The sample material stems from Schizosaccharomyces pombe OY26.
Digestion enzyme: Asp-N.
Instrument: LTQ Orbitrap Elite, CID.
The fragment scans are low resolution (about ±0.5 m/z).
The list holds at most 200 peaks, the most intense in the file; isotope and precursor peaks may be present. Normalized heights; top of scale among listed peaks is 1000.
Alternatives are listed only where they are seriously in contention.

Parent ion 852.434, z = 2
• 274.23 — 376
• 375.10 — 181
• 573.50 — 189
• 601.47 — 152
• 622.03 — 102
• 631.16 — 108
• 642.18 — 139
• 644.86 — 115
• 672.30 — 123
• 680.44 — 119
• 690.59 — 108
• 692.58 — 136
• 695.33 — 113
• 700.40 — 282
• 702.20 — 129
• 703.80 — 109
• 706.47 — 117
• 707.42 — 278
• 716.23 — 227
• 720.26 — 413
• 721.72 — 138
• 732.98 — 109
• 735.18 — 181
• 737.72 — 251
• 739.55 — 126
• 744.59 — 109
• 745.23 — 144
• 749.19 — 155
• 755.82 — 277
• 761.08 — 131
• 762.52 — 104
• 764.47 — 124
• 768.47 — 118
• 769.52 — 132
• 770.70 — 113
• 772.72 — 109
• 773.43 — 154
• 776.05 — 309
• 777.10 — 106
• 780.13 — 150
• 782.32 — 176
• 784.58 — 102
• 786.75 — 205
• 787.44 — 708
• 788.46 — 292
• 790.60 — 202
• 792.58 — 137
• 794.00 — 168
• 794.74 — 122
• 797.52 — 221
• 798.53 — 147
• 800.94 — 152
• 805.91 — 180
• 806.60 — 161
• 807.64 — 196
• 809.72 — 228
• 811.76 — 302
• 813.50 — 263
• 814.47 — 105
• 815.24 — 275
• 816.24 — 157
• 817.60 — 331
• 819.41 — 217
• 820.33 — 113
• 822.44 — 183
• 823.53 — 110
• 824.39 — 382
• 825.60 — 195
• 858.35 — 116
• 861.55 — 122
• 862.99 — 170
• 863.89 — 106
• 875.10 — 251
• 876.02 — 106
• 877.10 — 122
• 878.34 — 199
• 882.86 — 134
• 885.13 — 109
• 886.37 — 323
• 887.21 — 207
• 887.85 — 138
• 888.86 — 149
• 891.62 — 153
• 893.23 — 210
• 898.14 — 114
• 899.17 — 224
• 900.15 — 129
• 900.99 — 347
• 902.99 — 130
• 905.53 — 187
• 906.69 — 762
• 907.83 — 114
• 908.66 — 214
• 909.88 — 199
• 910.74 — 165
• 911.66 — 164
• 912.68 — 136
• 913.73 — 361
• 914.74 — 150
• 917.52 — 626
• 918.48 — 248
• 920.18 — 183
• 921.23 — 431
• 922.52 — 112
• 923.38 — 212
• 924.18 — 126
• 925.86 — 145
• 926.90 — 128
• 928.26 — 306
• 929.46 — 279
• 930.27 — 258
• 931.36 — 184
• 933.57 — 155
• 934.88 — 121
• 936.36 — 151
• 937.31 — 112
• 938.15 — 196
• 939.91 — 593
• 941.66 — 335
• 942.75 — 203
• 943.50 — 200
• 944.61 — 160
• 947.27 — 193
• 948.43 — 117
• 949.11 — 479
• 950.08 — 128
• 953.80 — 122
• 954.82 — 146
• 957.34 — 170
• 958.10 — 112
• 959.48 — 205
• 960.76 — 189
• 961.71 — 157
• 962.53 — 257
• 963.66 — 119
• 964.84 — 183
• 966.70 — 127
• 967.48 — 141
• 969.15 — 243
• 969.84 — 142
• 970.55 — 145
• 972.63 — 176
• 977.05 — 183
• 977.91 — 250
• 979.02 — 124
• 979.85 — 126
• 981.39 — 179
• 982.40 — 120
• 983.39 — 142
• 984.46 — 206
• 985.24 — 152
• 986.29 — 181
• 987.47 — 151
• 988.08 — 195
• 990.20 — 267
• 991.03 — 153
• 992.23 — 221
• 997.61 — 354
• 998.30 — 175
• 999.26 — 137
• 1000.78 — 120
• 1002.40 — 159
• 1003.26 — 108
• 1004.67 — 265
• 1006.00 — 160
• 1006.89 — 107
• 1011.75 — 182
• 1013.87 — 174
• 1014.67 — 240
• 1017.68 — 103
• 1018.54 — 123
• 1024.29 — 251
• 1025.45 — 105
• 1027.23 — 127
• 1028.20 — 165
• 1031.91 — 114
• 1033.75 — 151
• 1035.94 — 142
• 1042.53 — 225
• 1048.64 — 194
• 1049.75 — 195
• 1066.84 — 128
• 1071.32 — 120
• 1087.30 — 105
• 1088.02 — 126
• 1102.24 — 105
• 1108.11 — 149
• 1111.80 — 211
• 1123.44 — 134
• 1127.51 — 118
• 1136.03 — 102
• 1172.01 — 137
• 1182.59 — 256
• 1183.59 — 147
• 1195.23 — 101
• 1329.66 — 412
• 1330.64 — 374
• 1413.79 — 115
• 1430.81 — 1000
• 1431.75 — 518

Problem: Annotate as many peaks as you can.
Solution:
m/z 274.23: y3 +PTG
m/z 707.42: y7
m/z 917.52: y9 +PI
m/z 700.40: b6
m/z 787.44: b7 +S
m/z 997.61: b9 +PI
m/z 1182.59: b11 +NA
m/z 1329.66: b12 +F
m/z 1430.81: b13 +T
m/z 1413.79: b13-NH3
m/z 788.46: b7 iso1
m/z 918.48: y9 iso1
m/z 1183.59: b11 iso1
m/z 1330.64: b12 iso1
m/z 1431.75: b13 iso1

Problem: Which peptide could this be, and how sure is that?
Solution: DTIDRVSPINAFTPTG, very strong

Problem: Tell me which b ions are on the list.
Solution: b6, b7, b9, b11, b12 and b13.